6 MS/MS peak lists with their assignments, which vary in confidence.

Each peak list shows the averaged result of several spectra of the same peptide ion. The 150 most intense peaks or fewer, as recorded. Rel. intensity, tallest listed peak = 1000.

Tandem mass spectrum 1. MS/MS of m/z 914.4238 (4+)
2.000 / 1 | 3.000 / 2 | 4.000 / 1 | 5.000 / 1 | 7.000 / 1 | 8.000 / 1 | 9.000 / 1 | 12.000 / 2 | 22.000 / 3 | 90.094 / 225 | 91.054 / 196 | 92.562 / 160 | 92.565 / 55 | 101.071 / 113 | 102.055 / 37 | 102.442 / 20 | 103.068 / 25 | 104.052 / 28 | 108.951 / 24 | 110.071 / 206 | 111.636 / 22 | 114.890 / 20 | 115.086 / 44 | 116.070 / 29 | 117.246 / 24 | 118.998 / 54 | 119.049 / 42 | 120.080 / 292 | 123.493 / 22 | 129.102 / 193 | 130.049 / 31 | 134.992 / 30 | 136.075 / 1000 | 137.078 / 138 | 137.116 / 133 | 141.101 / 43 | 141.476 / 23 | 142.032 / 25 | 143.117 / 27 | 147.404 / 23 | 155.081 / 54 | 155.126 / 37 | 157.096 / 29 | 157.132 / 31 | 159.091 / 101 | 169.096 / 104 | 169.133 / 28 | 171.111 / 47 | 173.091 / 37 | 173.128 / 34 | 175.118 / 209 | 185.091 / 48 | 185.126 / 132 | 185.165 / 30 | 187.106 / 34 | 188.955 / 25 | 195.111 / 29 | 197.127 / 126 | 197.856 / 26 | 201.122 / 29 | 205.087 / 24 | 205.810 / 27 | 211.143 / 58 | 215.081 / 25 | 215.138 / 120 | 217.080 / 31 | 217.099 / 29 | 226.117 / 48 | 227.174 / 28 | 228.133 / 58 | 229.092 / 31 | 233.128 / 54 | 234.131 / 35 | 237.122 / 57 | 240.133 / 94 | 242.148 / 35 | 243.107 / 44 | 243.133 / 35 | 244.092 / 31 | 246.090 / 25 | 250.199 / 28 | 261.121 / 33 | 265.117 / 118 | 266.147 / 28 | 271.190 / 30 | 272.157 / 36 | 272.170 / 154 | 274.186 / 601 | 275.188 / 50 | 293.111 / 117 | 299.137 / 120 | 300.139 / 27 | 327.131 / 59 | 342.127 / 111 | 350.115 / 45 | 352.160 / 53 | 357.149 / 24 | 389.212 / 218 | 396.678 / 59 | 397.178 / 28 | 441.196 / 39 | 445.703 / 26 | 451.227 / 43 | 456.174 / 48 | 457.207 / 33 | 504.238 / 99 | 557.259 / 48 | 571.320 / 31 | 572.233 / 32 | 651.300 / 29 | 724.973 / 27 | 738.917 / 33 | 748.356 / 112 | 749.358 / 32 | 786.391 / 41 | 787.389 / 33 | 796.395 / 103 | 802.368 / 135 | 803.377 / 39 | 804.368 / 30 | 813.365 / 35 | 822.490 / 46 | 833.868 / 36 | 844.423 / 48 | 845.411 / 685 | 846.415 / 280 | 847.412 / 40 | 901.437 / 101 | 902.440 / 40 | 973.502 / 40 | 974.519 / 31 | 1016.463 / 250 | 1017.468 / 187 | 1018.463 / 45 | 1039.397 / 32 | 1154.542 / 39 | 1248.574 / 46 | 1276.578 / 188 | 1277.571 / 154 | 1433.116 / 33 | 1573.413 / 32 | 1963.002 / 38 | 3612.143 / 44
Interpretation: E[Glu->pyro-Glu]IPDEVHVDPYLCTYYYEINN[Deamidated]QKPPFN[Deamidated]DVR, 0.50; or E[Glu->pyro-Glu]IPDEVHVDPYLCTYYYEIN[Deamidated]NQKPPFN[Deamidated]DVR, 0.40
Peak labels for the leading candidate: 175.118 is y1; 274.186 is y2; 389.212 is y3; 195.111 is y3++; 504.238 is y4; 651.300 is y5; 748.356 is y6; 845.411 is y7; 973.502 is y8; 802.368 is b7; 901.437 is b8; 1016.463 is b9; 557.259 is b10++; 1276.578 is b11; 197.127 is a2; 1248.574 is a11; 211.143 is internal IP; 215.138 is internal EI-CO; 217.099 is internal LC; 228.133 is internal IN; 233.128 is internal PY-CO; 237.122 is internal TY-CO; 243.133 is internal EI; 244.092 is internal N[Deamidated]Q; 261.121 is internal PY; 265.117 is internal TY; 293.111 is internal YE; 299.137 is internal YY-CO; 327.131 is internal YY; 342.127 is internal PDE; 352.160 is internal HVD; 441.196 is internal PDEV; 451.227 is internal VHVD; 456.174 is internal YYE; 457.207 is internal PPFN[Deamidated]; 572.233 is internal PPFN[Deamidated]D; 101.071 is immonium Q; 102.055 is immonium E; 110.071 is immonium H; 120.080 is immonium F; 136.075 is immonium Y; 137.078 is immonium Y 13C; 275.188 is y2 13C; 300.139 is internal YY-CO 13C; 749.358 is y6 13C; 803.377 is b7 13C; 804.368 is b7 13C2; 846.415 is y7 13C; 847.412 is y7 13C2; 902.440 is b8 13C; 974.519 is y8 13C; 1017.468 is b9 13C; 1018.463 is b9 13C2; 1277.571 is b11 13C

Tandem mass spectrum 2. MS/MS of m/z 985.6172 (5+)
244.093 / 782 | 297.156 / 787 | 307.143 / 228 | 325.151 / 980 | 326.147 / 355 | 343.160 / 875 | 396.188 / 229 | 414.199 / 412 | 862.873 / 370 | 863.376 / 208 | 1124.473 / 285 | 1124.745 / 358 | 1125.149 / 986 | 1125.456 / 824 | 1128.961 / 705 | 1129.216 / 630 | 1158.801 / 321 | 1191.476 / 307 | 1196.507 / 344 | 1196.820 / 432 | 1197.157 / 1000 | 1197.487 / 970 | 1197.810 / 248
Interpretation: ENVAPNNVDNNGVNTGSGGTMLHSDGSSMNNDGM[Oxidation]TKDEEHKNTMC[Carbamidomethyl]K, 0.30; or ENVAPNNVDNNGVNTGSGGTMLHSDGSSMNNDGMTKDEEHKNTM[Oxidation]C[Carbamidomethyl]K, 0.20
Peak labels for the leading candidate: 307.143 is y2; 862.873 is y14++; 244.093 is b2; 343.160 is b3; 414.199 is b4; 325.151 is b3-H2O; 396.188 is b4-H2O; 326.147 is internal PNN; 863.376 is y14++ 13C

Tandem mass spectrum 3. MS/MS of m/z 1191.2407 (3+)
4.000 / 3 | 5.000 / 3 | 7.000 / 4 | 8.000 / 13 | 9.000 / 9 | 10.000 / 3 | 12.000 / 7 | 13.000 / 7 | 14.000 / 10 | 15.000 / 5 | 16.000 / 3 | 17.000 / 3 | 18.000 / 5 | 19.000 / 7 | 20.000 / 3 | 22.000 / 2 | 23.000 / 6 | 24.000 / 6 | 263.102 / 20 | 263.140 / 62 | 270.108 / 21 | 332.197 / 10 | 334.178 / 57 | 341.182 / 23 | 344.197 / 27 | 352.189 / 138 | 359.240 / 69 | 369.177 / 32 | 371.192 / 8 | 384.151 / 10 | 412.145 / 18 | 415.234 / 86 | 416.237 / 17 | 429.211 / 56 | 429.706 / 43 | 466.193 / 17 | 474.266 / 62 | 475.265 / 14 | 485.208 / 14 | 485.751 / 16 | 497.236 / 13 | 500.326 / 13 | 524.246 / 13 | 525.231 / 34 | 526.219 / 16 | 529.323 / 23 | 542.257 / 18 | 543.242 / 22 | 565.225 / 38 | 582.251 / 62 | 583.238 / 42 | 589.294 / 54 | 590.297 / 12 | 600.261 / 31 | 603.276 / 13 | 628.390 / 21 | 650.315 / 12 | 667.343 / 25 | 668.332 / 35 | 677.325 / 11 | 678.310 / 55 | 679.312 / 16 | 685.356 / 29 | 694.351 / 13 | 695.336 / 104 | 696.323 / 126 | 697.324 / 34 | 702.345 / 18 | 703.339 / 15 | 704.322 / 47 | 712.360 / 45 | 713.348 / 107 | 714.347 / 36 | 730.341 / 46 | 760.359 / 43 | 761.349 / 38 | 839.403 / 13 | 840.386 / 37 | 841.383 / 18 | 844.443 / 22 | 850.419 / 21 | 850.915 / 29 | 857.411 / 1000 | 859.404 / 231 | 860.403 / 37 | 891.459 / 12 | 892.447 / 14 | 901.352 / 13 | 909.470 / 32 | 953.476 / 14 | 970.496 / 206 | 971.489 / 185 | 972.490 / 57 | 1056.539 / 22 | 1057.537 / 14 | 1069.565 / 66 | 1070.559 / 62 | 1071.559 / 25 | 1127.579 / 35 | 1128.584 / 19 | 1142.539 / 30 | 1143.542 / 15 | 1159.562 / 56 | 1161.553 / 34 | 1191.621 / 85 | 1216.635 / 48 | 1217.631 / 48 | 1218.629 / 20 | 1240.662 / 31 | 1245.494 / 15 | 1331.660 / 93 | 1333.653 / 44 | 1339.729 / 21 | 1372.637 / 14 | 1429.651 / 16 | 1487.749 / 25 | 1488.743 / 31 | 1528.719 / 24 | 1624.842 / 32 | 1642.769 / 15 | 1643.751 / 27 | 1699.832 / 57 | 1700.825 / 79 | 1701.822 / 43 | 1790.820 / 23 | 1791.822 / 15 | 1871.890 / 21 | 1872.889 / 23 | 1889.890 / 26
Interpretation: EAN[Deamidated]NLGIPVFAIVDTN[Deamidated]SDPDGVDFVIPGNDDAIR, 0.65; or EANN[Deamidated]LGIPVFAIVDTN[Deamidated]SDPDGVDFVIPGNDDAIR, 0.30
Peak labels for the leading candidate: 359.240 is y3; 474.266 is y4; 589.294 is y5; 703.339 is y6; 760.359 is y7; 857.411 is y8; 429.211 is y8++; 970.496 is y9; 485.751 is y9++; 1069.565 is y10; 1216.635 is y11; 1331.660 is y12; 1487.749 is y14; 1699.832 is y16; 850.419 is y16++; 543.242 is b5; 600.261 is b6; 713.348 is b7; 909.470 is b9; 1056.539 is b10; 1127.579 is b11; 1240.662 is b12; 1339.729 is b13; 839.403 is y8-H2O; 840.386 is y8-NH3; 953.476 is y9-NH3; 412.145 is b4-H2O; 525.231 is b5-H2O; 526.219 is b5-NH3; 582.251 is b6-H2O; 583.238 is b6-NH3; 695.336 is b7-H2O; 696.323 is b7-NH3; 891.459 is b9-H2O; 892.447 is b9-NH3; 685.356 is a7; 263.102 is internal DF; 270.108 is internal PDG; 332.197 is internal FAI; 344.197 is internal PVF; 369.177 is internal PDGV; 384.151 is internal PGND; 415.234 is internal PVFA; 416.237 is internal PVFA 13C; 429.706 is y8++ 13C; 475.265 is y4 13C; 590.297 is y5 13C; 697.324 is b7-NH3 13C; 714.347 is b7 13C; 761.349 is y7 13C; 841.383 is y8-NH3 13C; 850.915 is y16++ 13C; 971.489 is y9 13C; 972.490 is y9 13C2; 1057.537 is b10 13C; 1070.559 is y10 13C; 1071.559 is y10 13C2; 1128.584 is b11 13C; 1217.631 is y11 13C; 1218.629 is y11 13C2; 1488.743 is y14 13C; 1700.825 is y16 13C; 1701.822 is y16 13C2

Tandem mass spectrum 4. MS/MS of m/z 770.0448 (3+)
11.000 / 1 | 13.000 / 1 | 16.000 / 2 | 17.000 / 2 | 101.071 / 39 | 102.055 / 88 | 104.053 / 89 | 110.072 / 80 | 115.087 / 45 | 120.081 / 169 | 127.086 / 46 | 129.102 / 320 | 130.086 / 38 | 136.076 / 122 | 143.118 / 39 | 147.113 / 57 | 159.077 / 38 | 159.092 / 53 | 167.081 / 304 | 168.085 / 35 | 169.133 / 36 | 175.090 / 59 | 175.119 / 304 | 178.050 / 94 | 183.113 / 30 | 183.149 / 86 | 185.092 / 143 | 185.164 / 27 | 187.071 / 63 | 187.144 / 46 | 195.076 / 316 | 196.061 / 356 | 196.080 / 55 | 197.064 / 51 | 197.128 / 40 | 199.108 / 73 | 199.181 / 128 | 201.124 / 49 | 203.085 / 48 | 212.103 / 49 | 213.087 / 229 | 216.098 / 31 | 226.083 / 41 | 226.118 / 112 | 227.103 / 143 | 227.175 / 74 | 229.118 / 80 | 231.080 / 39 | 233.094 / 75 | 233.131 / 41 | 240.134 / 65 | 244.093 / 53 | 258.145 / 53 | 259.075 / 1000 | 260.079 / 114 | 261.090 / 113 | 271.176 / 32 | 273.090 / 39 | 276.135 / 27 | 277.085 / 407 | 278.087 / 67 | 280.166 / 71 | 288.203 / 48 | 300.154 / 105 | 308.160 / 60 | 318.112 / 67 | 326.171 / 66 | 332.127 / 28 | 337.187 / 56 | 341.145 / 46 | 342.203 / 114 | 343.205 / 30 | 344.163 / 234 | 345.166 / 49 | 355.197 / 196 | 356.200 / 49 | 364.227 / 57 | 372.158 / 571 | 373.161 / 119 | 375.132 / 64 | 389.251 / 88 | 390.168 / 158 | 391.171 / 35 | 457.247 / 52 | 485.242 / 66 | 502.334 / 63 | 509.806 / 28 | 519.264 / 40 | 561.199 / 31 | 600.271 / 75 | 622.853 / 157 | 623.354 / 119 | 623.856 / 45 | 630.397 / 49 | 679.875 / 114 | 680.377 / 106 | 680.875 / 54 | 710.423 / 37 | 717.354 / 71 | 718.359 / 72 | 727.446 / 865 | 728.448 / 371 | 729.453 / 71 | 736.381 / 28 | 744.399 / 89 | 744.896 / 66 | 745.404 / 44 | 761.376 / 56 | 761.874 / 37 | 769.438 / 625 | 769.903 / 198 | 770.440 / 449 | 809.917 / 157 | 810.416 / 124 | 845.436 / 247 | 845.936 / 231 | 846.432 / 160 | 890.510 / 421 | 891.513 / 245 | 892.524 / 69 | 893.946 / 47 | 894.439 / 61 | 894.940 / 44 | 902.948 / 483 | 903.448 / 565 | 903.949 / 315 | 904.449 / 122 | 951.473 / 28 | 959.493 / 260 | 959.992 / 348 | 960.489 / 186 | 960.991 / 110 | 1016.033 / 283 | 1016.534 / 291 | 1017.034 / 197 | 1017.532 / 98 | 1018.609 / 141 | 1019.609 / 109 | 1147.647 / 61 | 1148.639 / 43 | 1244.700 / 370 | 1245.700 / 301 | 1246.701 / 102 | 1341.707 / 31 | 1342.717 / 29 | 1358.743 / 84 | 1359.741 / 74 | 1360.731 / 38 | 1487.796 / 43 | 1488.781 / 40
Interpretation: EM[Oxidation]LLDAMEN[Deamidated]PEKYPQLTIR, 0.99
Peak labels: 175.119 is y1; 288.203 is y2; 389.251 is y3; 502.334 is y4; 630.397 is y5; 727.446 is y6; 364.227 is y6++; 890.510 is y7; 1018.609 is y8; 509.806 is y8++; 1147.647 is y9; 1244.700 is y10; 622.853 is y10++; 1488.781 is y12; 959.992 is y16++; 277.085 is b2; 390.168 is b3; 271.176 is y2-NH3; 710.423 is y6-NH3; 1341.707 is y11-H2O; 736.381 is y12-NH3++; 894.439 is y15-H2O++; 213.087 is b2-CH4SO; 259.075 is b2-H2O; 326.171 is b3-CH4SO; 372.158 is b3-H2O; 485.242 is b4-H2O; 600.271 is b5-H2O; 102.055 is a1; 159.077 is internal DA-CO; 175.090 is internal AM-CO; 187.071 is internal DA; 199.108 is internal PE-CO; 199.181 is internal LL-CO; 201.124 is internal LD-CO; 203.085 is internal AM; 226.118 is internal PQ; 227.103 is internal PE; 227.175 is internal LL; 229.118 is internal LD; 233.094 is internal ME-CO; 240.134 is internal EK-H2O; 258.145 is internal EK; 261.090 is internal ME; 300.154 is internal LDA; 318.112 is internal DAM; 332.127 is internal AME; 337.187 is internal PEK-H2O; 342.203 is internal LLD; 355.197 is internal PEK; 101.071 is immonium Q; 104.053 is immonium M; 136.076 is immonium Y; 260.079 is b2-H2O 13C; 278.087 is b2 13C; 343.205 is internal LLD 13C; 356.200 is internal PEK 13C; 373.161 is b3-H2O 13C; 391.171 is b3 13C; 623.354 is y10++ 13C; 623.856 is y10++ 13C2; 728.448 is y6 13C; 729.453 is y6 13C2; 891.513 is y7 13C; 892.524 is y7 13C2; 894.940 is y15-H2O++ 13C; 960.489 is y16++ 13C; 960.991 is y16++ 13C2; 1019.609 is y8 13C; 1148.639 is y9 13C; 1245.700 is y10 13C; 1246.701 is y10 13C2; 1342.717 is y11-H2O 13C

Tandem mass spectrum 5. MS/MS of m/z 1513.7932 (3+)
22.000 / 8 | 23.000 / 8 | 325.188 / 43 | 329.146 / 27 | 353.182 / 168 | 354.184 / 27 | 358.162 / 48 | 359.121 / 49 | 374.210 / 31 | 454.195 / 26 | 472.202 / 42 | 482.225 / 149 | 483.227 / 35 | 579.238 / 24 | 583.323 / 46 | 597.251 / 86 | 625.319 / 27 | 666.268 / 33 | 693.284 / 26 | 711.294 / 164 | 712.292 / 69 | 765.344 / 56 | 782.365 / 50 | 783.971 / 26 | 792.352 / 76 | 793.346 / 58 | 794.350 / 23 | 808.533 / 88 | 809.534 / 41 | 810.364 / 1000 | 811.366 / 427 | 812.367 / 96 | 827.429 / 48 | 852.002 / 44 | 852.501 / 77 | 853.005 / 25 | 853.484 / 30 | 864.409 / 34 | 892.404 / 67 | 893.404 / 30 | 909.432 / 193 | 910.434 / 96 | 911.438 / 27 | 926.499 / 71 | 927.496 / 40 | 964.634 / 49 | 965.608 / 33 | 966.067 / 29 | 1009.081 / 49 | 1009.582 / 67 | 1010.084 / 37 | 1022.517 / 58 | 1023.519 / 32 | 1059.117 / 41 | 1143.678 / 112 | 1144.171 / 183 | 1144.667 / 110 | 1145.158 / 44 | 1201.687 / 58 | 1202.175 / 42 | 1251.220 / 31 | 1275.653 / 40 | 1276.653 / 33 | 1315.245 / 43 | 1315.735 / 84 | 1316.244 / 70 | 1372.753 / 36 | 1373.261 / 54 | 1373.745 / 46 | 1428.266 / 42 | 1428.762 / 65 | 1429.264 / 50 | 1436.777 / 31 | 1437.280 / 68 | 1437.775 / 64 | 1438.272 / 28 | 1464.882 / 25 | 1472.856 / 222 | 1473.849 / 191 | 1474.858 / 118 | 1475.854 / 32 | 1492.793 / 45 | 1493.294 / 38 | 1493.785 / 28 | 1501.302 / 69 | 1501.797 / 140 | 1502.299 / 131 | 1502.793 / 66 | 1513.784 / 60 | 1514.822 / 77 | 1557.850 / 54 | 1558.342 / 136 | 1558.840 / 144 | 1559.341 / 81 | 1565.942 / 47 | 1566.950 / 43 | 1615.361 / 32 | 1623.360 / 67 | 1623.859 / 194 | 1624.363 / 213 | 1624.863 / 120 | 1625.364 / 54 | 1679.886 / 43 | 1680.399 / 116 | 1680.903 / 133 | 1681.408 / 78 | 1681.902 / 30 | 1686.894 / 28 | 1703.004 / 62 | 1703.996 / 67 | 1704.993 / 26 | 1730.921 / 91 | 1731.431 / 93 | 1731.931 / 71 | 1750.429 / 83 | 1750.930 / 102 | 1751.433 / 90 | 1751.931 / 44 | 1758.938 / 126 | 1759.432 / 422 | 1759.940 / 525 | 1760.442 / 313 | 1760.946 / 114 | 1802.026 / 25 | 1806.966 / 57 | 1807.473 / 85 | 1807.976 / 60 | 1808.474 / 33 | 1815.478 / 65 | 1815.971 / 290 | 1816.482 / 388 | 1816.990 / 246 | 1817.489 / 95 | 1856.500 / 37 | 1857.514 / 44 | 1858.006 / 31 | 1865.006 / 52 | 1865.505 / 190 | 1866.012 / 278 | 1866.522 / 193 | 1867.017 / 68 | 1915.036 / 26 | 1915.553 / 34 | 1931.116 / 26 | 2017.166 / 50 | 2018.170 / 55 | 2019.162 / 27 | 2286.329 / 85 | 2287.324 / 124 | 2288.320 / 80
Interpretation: E[Glu->pyro-Glu]QLEDNVVLGTLMLEQDEVDGLVSGAVHTTAN[Deamidated]TIRPPLQLIK, 0.70; or E[Glu->pyro-Glu]QLEDNVVLGTLMLEQ[Deamidated]DEVDGLVSGAVHTTANTIRPPLQLIK, 0.30
Peak labels for the leading candidate: 808.533 is y7; 964.634 is y8; 783.971 is y14++; 852.501 is y15++; 1931.116 is y18; 966.067 is y18++; 1009.582 is y19++; 1059.117 is y20++; 1144.171 is y22++; 1201.687 is y23++; 1251.220 is y24++; 1315.735 is y25++; 1437.280 is y27++; 1501.797 is y28++; 1558.342 is y29++; 1680.399 is y31++; 1730.921 is y32++; 1759.432 is y33++; 1815.971 is y34++; 1865.505 is y35++; 1915.036 is y36++; 353.182 is b3; 482.225 is b4; 597.251 is b5; 711.294 is b6; 810.364 is b7; 909.432 is b8; 1022.517 is b9; 1428.266 is y27-H2O++; 1492.793 is y28-H2O++; 1615.361 is y30-NH3++; 1750.429 is y33-H2O++; 1806.966 is y34-H2O++; 1856.500 is y35-H2O++; 579.238 is b5-H2O; 693.284 is b6-H2O; 792.352 is b7-H2O; 892.404 is b8-NH3; 1275.653 is b12-H2O; 325.188 is a3; 782.365 is a7; 1513.784 is precursor+++; 329.146 is internal DNV; 358.162 is internal LED; 359.121 is internal EDN; 472.202 is internal LEDN; 354.184 is b3 13C; 483.227 is b4 13C; 712.292 is b6 13C; 793.346 is b7-H2O 13C; 794.350 is b7-H2O 13C2; 809.534 is y7 13C; 811.366 is b7 13C; 812.367 is b7 13C2; 853.005 is y15++ 13C; 893.404 is b8-NH3 13C; 910.434 is b8 13C; 911.438 is b8 13C2; 1010.084 is y19++ 13C; 1023.519 is b9 13C; 1144.667 is y22++ 13C; 1145.158 is y22++ 13C2; 1202.175 is y23++ 13C; 1276.653 is b12-H2O 13C; 1316.244 is y25++ 13C; 1428.762 is y27-H2O++ 13C; 1429.264 is y27-H2O++ 13C2; 1437.775 is y27++ 13C; 1438.272 is y27++ 13C2; 1493.294 is y28-H2O++ 13C; 1493.785 is y28-H2O++ 13C2; 1502.299 is y28++ 13C; 1502.793 is y28++ 13C2; 1558.840 is y29++ 13C; 1559.341 is y29++ 13C2; 1680.903 is y31++ 13C; 1681.408 is y31++ 13C2; 1681.902 is y31++ 13C3; 1731.431 is y32++ 13C; 1731.931 is y32++ 13C2; 1750.930 is y33-H2O++ 13C; 1751.433 is y33-H2O++ 13C2; 1751.931 is y33-H2O++ 13C3; 1759.940 is y33++ 13C; 1760.442 is y33++ 13C2; 1760.946 is y33++ 13C3; 1807.473 is y34-H2O++ 13C; 1807.976 is y34-H2O++ 13C2; 1808.474 is y34-H2O++ 13C3; 1816.482 is y34++ 13C; 1816.990 is y34++ 13C2; 1817.489 is y34++ 13C3; 1866.012 is y35++ 13C; 1866.522 is y35++ 13C2; 1867.017 is y35++ 13C3; 1915.553 is y36++ 13C

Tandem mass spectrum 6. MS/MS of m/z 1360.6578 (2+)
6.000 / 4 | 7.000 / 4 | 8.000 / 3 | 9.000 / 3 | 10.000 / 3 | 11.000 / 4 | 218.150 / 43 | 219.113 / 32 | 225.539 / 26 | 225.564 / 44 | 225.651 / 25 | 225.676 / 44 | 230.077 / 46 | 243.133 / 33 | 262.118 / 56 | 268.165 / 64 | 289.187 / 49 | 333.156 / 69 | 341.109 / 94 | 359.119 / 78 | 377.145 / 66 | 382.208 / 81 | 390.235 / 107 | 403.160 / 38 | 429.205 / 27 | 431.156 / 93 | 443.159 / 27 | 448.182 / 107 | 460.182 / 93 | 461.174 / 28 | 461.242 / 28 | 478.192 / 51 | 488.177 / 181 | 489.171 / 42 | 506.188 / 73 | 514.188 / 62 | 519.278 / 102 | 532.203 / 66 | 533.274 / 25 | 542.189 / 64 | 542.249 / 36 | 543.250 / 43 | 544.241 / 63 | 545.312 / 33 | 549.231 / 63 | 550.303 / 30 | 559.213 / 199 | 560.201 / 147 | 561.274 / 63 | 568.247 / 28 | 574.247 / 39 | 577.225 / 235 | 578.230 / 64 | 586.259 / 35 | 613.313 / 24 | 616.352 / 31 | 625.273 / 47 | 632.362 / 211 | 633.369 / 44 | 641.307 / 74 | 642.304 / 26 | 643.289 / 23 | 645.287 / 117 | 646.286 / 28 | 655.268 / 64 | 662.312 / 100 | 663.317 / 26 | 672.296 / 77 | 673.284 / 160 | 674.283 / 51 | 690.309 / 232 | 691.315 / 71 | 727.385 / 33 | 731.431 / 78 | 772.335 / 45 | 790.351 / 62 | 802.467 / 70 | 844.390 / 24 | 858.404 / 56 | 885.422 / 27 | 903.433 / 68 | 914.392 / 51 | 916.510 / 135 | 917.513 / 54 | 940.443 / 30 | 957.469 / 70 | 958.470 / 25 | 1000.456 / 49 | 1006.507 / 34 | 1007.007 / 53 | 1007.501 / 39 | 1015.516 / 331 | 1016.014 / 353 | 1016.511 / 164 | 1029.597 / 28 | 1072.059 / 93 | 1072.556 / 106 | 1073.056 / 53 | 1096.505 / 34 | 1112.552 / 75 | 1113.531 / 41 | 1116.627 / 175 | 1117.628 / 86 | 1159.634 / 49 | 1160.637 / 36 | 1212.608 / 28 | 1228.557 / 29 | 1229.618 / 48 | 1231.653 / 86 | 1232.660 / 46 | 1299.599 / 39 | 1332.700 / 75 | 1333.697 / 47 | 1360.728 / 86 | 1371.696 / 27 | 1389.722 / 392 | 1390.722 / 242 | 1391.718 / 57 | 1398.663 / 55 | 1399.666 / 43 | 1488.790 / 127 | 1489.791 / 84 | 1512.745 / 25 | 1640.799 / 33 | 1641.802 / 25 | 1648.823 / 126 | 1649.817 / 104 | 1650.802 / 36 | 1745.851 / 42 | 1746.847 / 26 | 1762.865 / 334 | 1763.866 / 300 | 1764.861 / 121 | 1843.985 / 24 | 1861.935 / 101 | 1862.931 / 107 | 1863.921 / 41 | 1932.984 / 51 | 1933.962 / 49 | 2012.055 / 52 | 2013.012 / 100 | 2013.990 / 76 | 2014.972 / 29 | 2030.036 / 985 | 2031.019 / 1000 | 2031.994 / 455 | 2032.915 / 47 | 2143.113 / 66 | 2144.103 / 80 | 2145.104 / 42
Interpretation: EN[Deamidated]NFALPAVN[Deamidated]C[Carbamidomethyl]VGTDSINAVLETAAK, 0.70; or ENN[Deamidated]FALPAVN[Deamidated]C[Carbamidomethyl]VGTDSINAVLETAAK, 0.30
Peak labels for the leading candidate: 218.150 is y2; 289.187 is y3; 390.235 is y4; 519.278 is y5; 632.362 is y6; 731.431 is y7; 802.467 is y8; 916.510 is y9; 1029.597 is y10; 1116.627 is y11; 1231.653 is y12; 1332.700 is y13; 1389.722 is y14; 1488.790 is y15; 1648.823 is y16; 1933.962 is y19; 359.119 is b3; 506.188 is b4; 577.225 is b5; 690.309 is b6; 858.404 is b8; 957.469 is b9; 1745.851 is y17-H2O; 2013.012 is y20-H2O; 2013.990 is y20-NH3; 1007.007 is y20-H2O++; 1229.618 is y24-H2O++; 341.109 is b3-H2O; 488.177 is b4-H2O; 559.213 is b5-H2O; 560.201 is b5-NH3; 672.296 is b6-H2O; 673.284 is b6-NH3; 940.443 is b9-NH3; 478.192 is a4; 549.231 is a5; 662.312 is a6; 219.113 is internal FA; 230.077 is internal N[Deamidated]N; 243.133 is internal LE; 262.118 is internal NF; 268.165 is internal PAV; 333.156 is internal NFA; 377.145 is internal N[Deamidated]NF; 448.182 is internal N[Deamidated]NFA; 489.171 is b4-H2O 13C; 578.230 is b5 13C; 633.369 is y6 13C; 663.317 is a6 13C; 674.283 is b6-NH3 13C; 691.315 is b6 13C; 917.513 is y9 13C; 958.470 is b9 13C; 1007.501 is y20-H2O++ 13C; 1117.628 is y11 13C; 1232.660 is y12 13C; 1333.697 is y13 13C; 1390.722 is y14 13C; 1391.718 is y14 13C2; 1489.791 is y15 13C; 1649.817 is y16 13C; 1650.802 is y16 13C2; 1746.847 is y17-H2O 13C; 2014.972 is y20-NH3 13C

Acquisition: The material is from Escherichia coli. Ion dissociation was performed by HCD.